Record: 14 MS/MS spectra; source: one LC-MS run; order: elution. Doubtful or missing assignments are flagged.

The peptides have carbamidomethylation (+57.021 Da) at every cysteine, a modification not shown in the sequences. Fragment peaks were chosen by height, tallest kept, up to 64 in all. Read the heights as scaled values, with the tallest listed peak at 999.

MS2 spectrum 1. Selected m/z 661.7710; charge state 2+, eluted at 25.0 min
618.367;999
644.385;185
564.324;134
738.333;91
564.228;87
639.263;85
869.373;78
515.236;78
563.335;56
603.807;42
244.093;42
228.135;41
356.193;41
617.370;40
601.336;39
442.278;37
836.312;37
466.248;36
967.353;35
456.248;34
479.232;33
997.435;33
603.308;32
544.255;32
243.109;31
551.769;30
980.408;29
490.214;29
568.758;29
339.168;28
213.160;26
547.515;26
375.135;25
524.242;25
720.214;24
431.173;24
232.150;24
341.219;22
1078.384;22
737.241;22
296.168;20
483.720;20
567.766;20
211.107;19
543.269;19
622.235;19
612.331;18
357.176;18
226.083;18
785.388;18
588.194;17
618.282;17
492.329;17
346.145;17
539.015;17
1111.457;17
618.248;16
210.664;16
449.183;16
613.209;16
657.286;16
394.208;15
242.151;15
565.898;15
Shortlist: {"INQMVCNS(ph)DR(+6)": "near certain, 99%"}
Fragment assignments:
| m/z | ion |
|---|---|
| 296.168 | y2 |
| 737.241 | y5 |
| 836.312 | y6 |
| 967.353 | y7 |
| 228.135 | b2 |
| 356.193 | b3 |
| 479.232 | y4-H3PO4 |
| 639.263 | y5-H3PO4 |
| 720.214 | y5-NH3 |
| 738.333 | y6-H3PO4 |
| 869.373 | y7-H3PO4 |
| 997.435 | y8-H3PO4 |
| 1078.384 | y8-NH3 |
| 211.107 | b2-NH3 |
| 339.168 | b3-NH3 |

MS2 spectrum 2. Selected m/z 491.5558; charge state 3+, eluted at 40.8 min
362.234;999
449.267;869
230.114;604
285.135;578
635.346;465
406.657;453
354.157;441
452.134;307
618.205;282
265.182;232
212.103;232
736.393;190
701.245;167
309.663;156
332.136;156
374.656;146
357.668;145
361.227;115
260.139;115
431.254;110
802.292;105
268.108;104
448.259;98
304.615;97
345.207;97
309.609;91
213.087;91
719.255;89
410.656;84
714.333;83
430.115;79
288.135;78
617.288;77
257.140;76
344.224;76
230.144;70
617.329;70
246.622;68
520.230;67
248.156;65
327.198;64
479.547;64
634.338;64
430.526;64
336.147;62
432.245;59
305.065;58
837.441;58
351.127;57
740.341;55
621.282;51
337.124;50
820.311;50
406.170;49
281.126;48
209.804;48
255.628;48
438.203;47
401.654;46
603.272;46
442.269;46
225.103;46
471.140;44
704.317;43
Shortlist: {"FHS(ph)PSTTWSPNK(+4)": "near certain, 99%"}
Fragment assignments:
| m/z | ion |
|---|---|
| 265.182 | y2 |
| 362.234 | y3 |
| 449.267 | y4 |
| 635.346 | y5 |
| 736.393 | y6 |
| 837.441 | y7 |
| 285.135 | b2 |
| 452.134 | b3 |
| 248.156 | y2-NH3 |
| 344.224 | y3-H2O |
| 345.207 | y3-NH3 |
| 431.254 | y4-H2O |
| 617.329 | y5-H2O |
| 309.663 | y5-NH3^2 |
| 354.157 | b3-H3PO4 |
| 618.205 | b5-H2O |
| 309.609 | b5-H2O^2 |
| 719.255 | b6-H2O |
| 740.341 | b7-H3PO4 |
| 820.311 | b7-H2O |
| 410.656 | b7-H2O^2 |
| 257.140 | a2 |
| 212.103 | int(PN) |
| 260.139 | int(TW-CO) |
| 288.135 | int(TW) |
| 305.065 | int(HS(ph)) |

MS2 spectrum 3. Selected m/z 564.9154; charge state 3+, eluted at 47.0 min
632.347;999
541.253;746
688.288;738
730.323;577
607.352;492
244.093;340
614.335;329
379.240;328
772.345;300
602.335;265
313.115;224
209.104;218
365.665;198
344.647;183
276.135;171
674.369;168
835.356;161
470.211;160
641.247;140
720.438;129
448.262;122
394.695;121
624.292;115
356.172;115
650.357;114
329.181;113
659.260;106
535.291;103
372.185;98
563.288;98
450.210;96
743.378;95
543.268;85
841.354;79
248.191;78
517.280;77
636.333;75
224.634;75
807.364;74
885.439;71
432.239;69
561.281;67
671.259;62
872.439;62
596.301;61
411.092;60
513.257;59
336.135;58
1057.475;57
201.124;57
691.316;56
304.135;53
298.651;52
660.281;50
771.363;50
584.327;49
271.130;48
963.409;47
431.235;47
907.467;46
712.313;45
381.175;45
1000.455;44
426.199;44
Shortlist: {"AHFNAM(ox)FQPSS(ph)PTR(+6)": "near certain, 98%"}
Fragment assignments:
| m/z | ion |
|---|---|
| 379.240 | y3 |
| 730.323 | y6 |
| 365.665 | y6^2 |
| 209.104 | b2 |
| 356.172 | b3 |
| 470.211 | b4 |
| 541.253 | b5 |
| 271.130 | b5^2 |
| 688.288 | b6 |
| 344.647 | b6^2 |
| 835.356 | b7 |
| 963.409 | b8 |
| 448.262 | y4-H3PO4 |
| 224.634 | y4-H3PO4^2 |
| 535.291 | y5-H3PO4 |
| 632.347 | y6-H3PO4 |
| 712.313 | y6-H2O |
| 841.354 | y7-NH3 |
| 907.467 | y8-H3PO4 |
| 660.281 | y11-H2O^2 |
| 624.292 | b6-CH4SO |
| 671.259 | b6-NH3 |
| 336.135 | b6-NH3^2 |
| 771.363 | b7-CH4SO |
| 513.257 | a5 |
| 807.364 | a7 |
| 276.135 | int(FQ) |

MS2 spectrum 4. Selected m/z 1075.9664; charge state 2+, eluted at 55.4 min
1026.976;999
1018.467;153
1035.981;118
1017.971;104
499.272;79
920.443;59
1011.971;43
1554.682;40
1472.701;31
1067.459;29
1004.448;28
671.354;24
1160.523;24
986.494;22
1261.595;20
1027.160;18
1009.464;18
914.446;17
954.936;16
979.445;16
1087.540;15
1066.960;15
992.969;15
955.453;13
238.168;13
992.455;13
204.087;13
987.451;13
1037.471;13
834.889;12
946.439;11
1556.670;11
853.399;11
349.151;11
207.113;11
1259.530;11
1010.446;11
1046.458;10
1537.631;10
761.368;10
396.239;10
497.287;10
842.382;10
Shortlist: {"SFNYS(ph)PNSSTSEVSSTSASK(+4)": "likely, 70%", "SFNY(ph)SPNSSTSEVSSTSASK(+4)": "long shot, 5%", "none of these": "long shot, 25%"}
The doubt is over which residue is modified.
Fragment assignments, assuming the first:
| m/z | ion |
|---|---|
| 238.168 | y2 |
| 396.239 | y4 |
| 497.287 | y5 |
| 671.354 | y7 |
| 986.494 | y10 |
| 1087.540 | y11 |
| 1261.595 | y13 |
| 1472.701 | y15 |
| 349.151 | b3 |
| 207.113 | a2 |
| 1026.976 | precursor-H3PO4^2 |
| 1066.960 | precursor-H2O^2 |
| 1067.459 | precursor-H2O^2 13C |

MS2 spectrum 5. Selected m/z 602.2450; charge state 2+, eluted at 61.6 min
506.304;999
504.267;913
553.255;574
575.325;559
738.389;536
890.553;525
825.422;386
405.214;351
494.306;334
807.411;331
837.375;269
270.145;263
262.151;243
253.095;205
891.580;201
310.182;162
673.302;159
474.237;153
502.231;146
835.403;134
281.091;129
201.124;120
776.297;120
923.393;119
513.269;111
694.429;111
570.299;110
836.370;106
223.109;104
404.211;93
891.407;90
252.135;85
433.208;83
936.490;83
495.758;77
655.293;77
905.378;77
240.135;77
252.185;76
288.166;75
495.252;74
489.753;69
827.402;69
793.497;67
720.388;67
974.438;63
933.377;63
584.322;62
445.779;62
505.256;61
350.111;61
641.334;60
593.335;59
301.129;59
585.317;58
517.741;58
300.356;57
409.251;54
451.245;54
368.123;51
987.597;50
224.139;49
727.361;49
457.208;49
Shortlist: {"S(ph)LSYS(ph)PVER(+6)": "near certain, 98%"}
Fragment assignments:
| m/z | ion |
|---|---|
| 310.182 | y2 |
| 409.251 | y3 |
| 506.304 | y4 |
| 673.302 | y5 |
| 836.370 | y6 |
| 923.393 | y7 |
| 281.091 | b2 |
| 368.123 | b3 |
| 575.325 | y5-H3PO4 |
| 655.293 | y5-H2O |
| 288.166 | y5-H3PO4^2 |
| 738.389 | y6-H3PO4 |
| 825.422 | y7-H3PO4 |
| 270.145 | b3-H3PO4 |
| 350.111 | b3-H2O |
| 433.208 | b4-H3PO4 |
| 253.095 | a2 |
| 553.255 | precursor-H3PO4^2 |
| 201.124 | int(LS) |

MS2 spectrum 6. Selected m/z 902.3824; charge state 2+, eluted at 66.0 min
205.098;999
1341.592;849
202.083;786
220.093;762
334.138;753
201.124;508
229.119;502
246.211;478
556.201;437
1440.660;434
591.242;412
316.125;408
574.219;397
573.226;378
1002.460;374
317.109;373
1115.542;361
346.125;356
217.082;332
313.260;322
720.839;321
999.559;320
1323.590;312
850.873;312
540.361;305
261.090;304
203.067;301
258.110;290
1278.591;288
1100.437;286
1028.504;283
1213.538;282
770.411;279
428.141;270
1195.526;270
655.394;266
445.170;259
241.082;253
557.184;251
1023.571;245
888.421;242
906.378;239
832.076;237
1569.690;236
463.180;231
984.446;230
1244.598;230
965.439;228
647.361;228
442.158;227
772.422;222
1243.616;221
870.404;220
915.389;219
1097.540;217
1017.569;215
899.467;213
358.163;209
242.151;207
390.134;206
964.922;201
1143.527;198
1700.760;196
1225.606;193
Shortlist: {"LK(+4)S(ph)STS(ph)FANIQENSN": "long shot, 25%", "LK(+4)SS(ph)TS(ph)FANIQENSN": "long shot, 25%", "LK(+4)SST(ph)S(ph)FANIQENSN": "long shot, 20%", "LK(+4)S(ph)S(ph)TSFANIQENSN": "long shot, 15%", "none of these": "long shot, 15%"}
The doubt is over which residue is modified.
Fragment assignments, assuming the first:
| m/z | ion |
|---|---|
| 220.093 | y2 |
| 334.138 | y3 |
| 463.180 | y4 |
| 591.242 | y5 |
| 246.211 | b2 |
| 1100.437 | b9 |
| 1213.538 | b10 |
| 1341.592 | b11 |
| 202.083 | y2-H2O |
| 203.067 | y2-NH3 |
| 316.125 | y3-H2O |
| 317.109 | y3-NH3 |
| 445.170 | y4-H2O |
| 573.226 | y5-H2O |
| 574.219 | y5-NH3 |
| 888.421 | b8-H3PO4 |
| 1002.460 | b9-H3PO4 |
| 1115.542 | b10-H3PO4 |
| 1195.526 | b10-H2O |
| 1243.616 | b11-H3PO4 |
| 1323.590 | b11-H2O |
| 242.151 | int(IQ) |
| 258.110 | int(QE) |

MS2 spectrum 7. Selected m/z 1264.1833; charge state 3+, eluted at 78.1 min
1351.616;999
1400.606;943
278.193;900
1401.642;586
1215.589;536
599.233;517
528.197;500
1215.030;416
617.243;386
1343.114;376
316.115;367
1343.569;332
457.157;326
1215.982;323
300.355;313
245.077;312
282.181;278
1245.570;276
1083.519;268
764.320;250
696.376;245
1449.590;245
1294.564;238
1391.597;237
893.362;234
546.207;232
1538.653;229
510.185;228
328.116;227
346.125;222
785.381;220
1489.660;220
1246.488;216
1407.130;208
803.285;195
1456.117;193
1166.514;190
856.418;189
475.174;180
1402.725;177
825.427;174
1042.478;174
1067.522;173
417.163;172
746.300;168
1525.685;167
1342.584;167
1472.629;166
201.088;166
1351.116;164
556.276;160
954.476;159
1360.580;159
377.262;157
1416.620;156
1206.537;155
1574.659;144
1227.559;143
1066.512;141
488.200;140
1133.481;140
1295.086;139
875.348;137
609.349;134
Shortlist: {"ETDEAAFEPDYNESDSES(ph)NVS(ph)VK(+4)EEESSGNISK(+4)": "long shot, 20%", "ETDEAAFEPDYNESDS(ph)ESNVS(ph)VK(+4)EEESSGNISK(+4)": "long shot, 20%", "ETDEAAFEPDYNES(ph)DSESNVS(ph)VK(+4)EEESSGNISK(+4)": "long shot, 15%", "ETDEAAFEPDYNESDS(ph)ES(ph)NVSVK(+4)EEESSGNISK(+4)": "long shot, 10%", "none of these": "long shot, 35%"}
The doubt is over which residue is modified.
Fragment assignments, assuming the first:
| m/z | ion |
|---|---|
| 609.349 | y6 |
| 696.376 | y7 |
| 825.427 | y8 |
| 954.476 | y9 |
| 1083.519 | y10 |
| 1343.569 | y23^2 |
| 1449.590 | y25^2 |
| 346.125 | b3 |
| 475.174 | b4 |
| 546.207 | b5 |
| 617.243 | b6 |
| 764.320 | b7 |
| 893.362 | b8 |
| 1294.564 | y23-H3PO4^2 |
| 1400.606 | y25-H3PO4^2 |
| 1538.653 | y27-H3PO4^2 |
| 328.116 | b3-H2O |
| 457.157 | b4-H2O |
| 528.197 | b5-H2O |
| 599.233 | b6-H2O |
| 746.300 | b7-H2O |
| 875.348 | b8-H2O |
| 316.115 | int(DEA) |
| 417.163 | int(TDEA) |

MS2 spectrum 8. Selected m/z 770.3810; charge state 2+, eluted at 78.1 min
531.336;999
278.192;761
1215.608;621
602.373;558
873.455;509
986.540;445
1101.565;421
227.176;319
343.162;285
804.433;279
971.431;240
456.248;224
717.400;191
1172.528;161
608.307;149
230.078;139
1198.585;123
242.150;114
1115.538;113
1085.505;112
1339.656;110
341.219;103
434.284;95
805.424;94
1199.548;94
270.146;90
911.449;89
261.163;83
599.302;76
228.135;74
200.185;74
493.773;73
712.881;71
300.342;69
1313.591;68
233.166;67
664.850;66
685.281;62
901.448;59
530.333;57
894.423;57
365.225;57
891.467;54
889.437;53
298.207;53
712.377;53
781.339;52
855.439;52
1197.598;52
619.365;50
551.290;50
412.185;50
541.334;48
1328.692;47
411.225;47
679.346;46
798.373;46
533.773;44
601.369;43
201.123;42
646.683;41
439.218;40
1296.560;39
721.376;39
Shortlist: {"ILNDLS(ph)SDAPGVPR(+6)": "near certain, 98%"}
Fragment assignments:
| m/z | ion |
|---|---|
| 278.192 | y2 |
| 434.284 | y4 |
| 531.336 | y5 |
| 602.373 | y6 |
| 717.400 | y7 |
| 804.433 | y8 |
| 971.431 | y9 |
| 1199.548 | y11 |
| 1313.591 | y12 |
| 227.176 | b2 |
| 341.219 | b3 |
| 456.248 | b4 |
| 261.163 | y2-NH3 |
| 873.455 | y9-H3PO4 |
| 986.540 | y10-H3PO4 |
| 493.773 | y10-H3PO4^2 |
| 1101.565 | y11-H3PO4 |
| 551.290 | y11-H3PO4^2 |
| 1215.608 | y12-H3PO4 |
| 1296.560 | y12-NH3 |
| 608.307 | y12-H3PO4^2 |
| 1328.692 | y13-H3PO4 |
| 664.850 | y13-H3PO4^2 |
| 439.218 | b4-NH3 |
| 911.449 | b9-H3PO4 |
| 228.135 | int(LN) |
| 230.078 | int(ND) |
| 343.162 | int(LND) |

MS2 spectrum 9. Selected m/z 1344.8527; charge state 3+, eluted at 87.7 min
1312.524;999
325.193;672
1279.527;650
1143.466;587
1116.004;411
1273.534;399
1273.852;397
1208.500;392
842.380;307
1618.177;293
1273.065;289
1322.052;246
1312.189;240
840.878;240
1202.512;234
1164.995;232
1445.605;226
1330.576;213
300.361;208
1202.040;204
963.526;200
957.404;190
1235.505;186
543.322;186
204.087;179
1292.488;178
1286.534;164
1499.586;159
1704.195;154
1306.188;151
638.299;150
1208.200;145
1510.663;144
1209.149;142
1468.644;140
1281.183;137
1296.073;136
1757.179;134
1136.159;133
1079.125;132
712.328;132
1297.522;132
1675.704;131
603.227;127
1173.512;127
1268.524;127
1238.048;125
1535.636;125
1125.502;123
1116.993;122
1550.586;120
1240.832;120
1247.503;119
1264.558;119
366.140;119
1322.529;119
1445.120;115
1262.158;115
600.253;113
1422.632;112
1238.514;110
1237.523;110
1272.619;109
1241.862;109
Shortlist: {"VDSEGDFS(ph)ENDDAAGDFR(+6)S(ph)GDEEFK(+4)GEDELCDSGR(+6)": "likely, 80%", "VDS(ph)EGDFSENDDAAGDFR(+6)S(ph)GDEEFK(+4)GEDELCDSGR(+6)": "long shot, 10%"}
The doubt is over which residue is modified.
Fragment assignments, assuming the first:
| m/z | ion |
|---|---|
| 325.193 | y3 |
| 600.253 | y5 |
| 842.380 | y7 |
| 957.404 | y8 |
| 1143.466 | y10 |
| 638.299 | y11^2 |
| 840.878 | y14^2 |
| 1164.995 | y19^2 |
| 1286.534 | y22^2 |
| 1322.052 | y23^2 |
| 603.227 | b6 |
| 1116.004 | y19-H3PO4^2 |
| 1173.512 | y20-H3PO4^2 |
| 1202.040 | y21-H3PO4^2 |
| 1273.065 | y23-H3PO4^2 |
| 1330.576 | y24-H3PO4^2 |
| 1445.120 | y26-H3PO4^2 |
| 1312.189 | precursor-H3PO4^3 |
| 1312.524 | precursor-H3PO4^3 13C |

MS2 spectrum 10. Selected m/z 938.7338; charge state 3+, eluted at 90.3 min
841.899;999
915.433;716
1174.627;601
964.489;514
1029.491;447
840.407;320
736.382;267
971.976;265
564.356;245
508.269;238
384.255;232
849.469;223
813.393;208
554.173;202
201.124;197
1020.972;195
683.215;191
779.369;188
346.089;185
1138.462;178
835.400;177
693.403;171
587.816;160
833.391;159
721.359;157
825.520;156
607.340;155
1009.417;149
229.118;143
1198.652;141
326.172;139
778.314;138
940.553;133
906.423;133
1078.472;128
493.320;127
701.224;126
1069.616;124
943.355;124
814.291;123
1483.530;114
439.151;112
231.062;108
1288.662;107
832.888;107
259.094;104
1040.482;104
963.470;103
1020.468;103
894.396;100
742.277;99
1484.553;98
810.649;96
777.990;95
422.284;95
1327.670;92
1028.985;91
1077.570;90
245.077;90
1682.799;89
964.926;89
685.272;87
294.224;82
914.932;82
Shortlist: {"EES(ph)EDELEEANGNNPIDIEVDQNK(+4)": "very likely, 90%"}
Fragment assignments:
| m/z | ion |
|---|---|
| 508.269 | y4 |
| 607.340 | y5 |
| 736.382 | y6 |
| 849.469 | y7 |
| 964.489 | y8 |
| 1077.570 | y9 |
| 1174.627 | y10 |
| 587.816 | y10^2 |
| 1288.662 | y11 |
| 259.094 | b2 |
| 721.359 | y13-H2O^2 |
| 701.224 | b6-H3PO4 |
| 943.355 | b8-H3PO4 |
| 326.172 | int(PID) |

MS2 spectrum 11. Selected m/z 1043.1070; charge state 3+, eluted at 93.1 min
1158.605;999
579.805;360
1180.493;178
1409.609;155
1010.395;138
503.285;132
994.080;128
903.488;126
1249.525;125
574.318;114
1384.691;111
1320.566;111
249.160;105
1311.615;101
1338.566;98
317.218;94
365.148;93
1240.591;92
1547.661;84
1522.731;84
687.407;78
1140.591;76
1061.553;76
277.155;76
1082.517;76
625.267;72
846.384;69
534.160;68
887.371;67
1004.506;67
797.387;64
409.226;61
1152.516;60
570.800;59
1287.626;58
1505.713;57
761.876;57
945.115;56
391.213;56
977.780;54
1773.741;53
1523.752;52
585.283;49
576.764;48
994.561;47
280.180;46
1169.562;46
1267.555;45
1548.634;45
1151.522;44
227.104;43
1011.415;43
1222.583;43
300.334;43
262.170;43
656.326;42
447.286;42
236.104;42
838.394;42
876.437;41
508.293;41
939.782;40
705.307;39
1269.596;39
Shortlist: {"AGS(ph)LAGRSDDGLSAAS(ph)S(ph)PEPGTSELAGEGLK": "likely, 65%", "AGSLAGRS(ph)DDGLSAAS(ph)S(ph)PEPGTSELAGEGLK": "long shot, 25%"}
The doubt is over which residue is modified.
Fragment assignments, assuming the first:
| m/z | ion |
|---|---|
| 317.218 | y3 |
| 503.285 | y5 |
| 574.318 | y6 |
| 687.407 | y7 |
| 903.488 | y9 |
| 1004.506 | y10 |
| 1061.553 | y11 |
| 1158.605 | y12 |
| 579.805 | y12^2 |
| 1287.626 | y13 |
| 1384.691 | y14 |
| 1010.395 | b10 |
| 1180.493 | b12 |
| 1267.555 | b13 |
| 1338.566 | b14 |
| 1409.609 | b15 |
| 705.307 | b15^2 |
| 1140.591 | y12-H2O |
| 570.800 | y12-H2O^2 |
| 846.384 | y17-H3PO4^2 |
| 797.387 | b9-H3PO4 |
| 1082.517 | b12-H3PO4 |
| 1169.562 | b13-H3PO4 |
| 1249.525 | b13-H2O |
| 585.283 | b13-H3PO4^2 |
| 625.267 | b13-H2O^2 |
| 1240.591 | b14-H3PO4 |
| 1320.566 | b14-H2O |
| 1311.615 | b15-H3PO4 |
| 656.326 | b15-H3PO4^2 |
| 227.104 | int(PE) |

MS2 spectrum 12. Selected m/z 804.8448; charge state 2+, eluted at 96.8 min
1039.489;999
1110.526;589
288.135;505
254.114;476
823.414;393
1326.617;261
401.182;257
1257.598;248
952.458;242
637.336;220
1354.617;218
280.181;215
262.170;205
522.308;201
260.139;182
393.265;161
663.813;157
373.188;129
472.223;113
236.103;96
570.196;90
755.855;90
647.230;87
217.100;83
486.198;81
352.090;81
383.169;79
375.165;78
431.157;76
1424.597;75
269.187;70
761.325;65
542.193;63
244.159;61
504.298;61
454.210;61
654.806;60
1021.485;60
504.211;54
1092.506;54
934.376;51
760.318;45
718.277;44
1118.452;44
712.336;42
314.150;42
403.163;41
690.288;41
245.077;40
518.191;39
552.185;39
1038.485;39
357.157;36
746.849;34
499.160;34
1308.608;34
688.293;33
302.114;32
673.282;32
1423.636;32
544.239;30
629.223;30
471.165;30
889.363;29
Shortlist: {"SPS(ph)FASEWDEIEK(+4)": "near certain, 99%"}
Fragment assignments:
| m/z | ion |
|---|---|
| 280.181 | y2 |
| 393.265 | y3 |
| 522.308 | y4 |
| 637.336 | y5 |
| 823.414 | y6 |
| 952.458 | y7 |
| 1039.489 | y8 |
| 1110.526 | y9 |
| 1257.598 | y10 |
| 1424.597 | y11 |
| 761.325 | y12^2 |
| 352.090 | b3 |
| 499.160 | b4 |
| 570.196 | b5 |
| 262.170 | y2-H2O |
| 504.298 | y4-H2O |
| 1021.485 | y8-H2O |
| 1092.506 | y9-H2O |
| 1326.617 | y11-H3PO4 |
| 663.813 | y11-H3PO4^2 |
| 712.336 | y12-H3PO4^2 |
| 254.114 | b3-H3PO4 |
| 401.182 | b4-H3PO4 |
| 472.223 | b5-H3PO4 |
| 552.185 | b5-H2O |
| 688.293 | b7-H3PO4 |
| 1118.452 | b10-H3PO4 |
| 471.165 | a4 |
| 755.855 | precursor-H3PO4^2 |
| 245.077 | int(DE) |
| 302.114 | int(WD) |
| 403.163 | int(SEW) |
| 431.157 | int(EWD) |
| 518.191 | int(SEWD) |
| 544.239 | int(WDEI) |

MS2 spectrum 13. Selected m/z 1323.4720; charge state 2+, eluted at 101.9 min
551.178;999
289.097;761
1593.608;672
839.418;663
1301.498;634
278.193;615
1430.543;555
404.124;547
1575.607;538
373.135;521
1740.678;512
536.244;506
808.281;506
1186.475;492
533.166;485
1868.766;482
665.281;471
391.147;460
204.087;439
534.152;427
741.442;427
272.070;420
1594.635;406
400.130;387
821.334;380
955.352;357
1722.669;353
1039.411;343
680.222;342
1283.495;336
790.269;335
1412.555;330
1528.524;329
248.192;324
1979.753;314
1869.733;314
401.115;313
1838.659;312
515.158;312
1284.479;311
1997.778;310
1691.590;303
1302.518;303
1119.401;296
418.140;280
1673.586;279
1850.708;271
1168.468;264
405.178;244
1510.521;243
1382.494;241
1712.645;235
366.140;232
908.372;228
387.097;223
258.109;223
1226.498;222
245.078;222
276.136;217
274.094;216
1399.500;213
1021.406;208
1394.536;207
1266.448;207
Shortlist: {"ER(+6)EDESS(ph)SMFDEYFQECQDE": "long shot, 35%", "ER(+6)EDES(ph)SSMFDEYFQECQDE": "long shot, 35%", "ER(+6)EDESSS(ph)MFDEYFQECQDE": "long shot, 25%"}
The doubt is over which residue is modified.
Fragment assignments, assuming the first:
| m/z | ion |
|---|---|
| 391.147 | y3 |
| 551.178 | y4 |
| 680.222 | y5 |
| 808.281 | y6 |
| 955.352 | y7 |
| 536.244 | b4 |
| 665.281 | b5 |
| 1399.500 | b11 |
| 1528.524 | b12 |
| 1691.590 | b13 |
| 1838.659 | b14 |
| 245.078 | y2-H2O |
| 373.135 | y3-H2O |
| 533.166 | y4-H2O |
| 534.152 | y4-NH3 |
| 790.269 | y6-H2O |
| 821.334 | b7-H3PO4 |
| 908.372 | b8-H3PO4 |
| 1039.411 | b9-H3PO4 |
| 1186.475 | b10-H3PO4 |
| 1266.448 | b10-H2O |
| 1301.498 | b11-H3PO4 |
| 1430.543 | b12-H3PO4 |
| 1510.521 | b12-H2O |
| 1593.608 | b13-H3PO4 |
| 1673.586 | b13-H2O |
| 1740.678 | b14-H3PO4 |
| 1868.766 | b15-H3PO4 |
| 1997.778 | b16-H3PO4 |
| 1119.401 | b17-H2O^2 |
| 258.109 | int(QE) |
| 276.136 | int(FQ) |
| 289.097 | int(CQ) |
| 400.130 | int(QEC-H2O) |
| 404.124 | int(CQD) |
| 405.178 | int(FQE) |
| 418.140 | int(QEC) |

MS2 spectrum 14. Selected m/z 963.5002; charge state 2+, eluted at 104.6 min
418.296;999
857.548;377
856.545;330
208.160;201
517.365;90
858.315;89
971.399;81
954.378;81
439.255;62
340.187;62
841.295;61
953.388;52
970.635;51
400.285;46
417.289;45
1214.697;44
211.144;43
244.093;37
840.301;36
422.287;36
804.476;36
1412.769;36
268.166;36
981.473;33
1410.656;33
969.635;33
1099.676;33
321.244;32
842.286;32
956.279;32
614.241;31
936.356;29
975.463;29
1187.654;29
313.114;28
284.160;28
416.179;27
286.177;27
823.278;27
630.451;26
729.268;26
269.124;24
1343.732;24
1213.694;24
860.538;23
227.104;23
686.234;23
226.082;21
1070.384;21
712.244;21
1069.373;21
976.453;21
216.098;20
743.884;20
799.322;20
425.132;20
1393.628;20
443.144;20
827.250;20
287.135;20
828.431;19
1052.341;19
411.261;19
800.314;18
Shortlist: {"LMPVSLSVQS(ph)PAALTAEK(+4)": "toss-up, 55%", "none of these": "toss-up, 45%"}
Fragment assignments:
| m/z | ion |
|---|---|
| 804.476 | y8 |
| 1187.654 | y12-H3PO4 |

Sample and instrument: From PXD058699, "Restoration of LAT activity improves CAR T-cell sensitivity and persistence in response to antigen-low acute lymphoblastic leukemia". The biological source of the sample is Homo sapiens. Recorded for this sample: strain: Jurkat (CD22BBz CAR clone) co-incubated with NALM6; material: cells; time: 15 min co-incubation; extract: phosphopeptides (TiO2 and Fe-NTA enrichment); fraction: high pH fraction 6. The proteins had been digested by trypsin. Mass spectrometer Q Exactive HF-X, fragmentation HCD.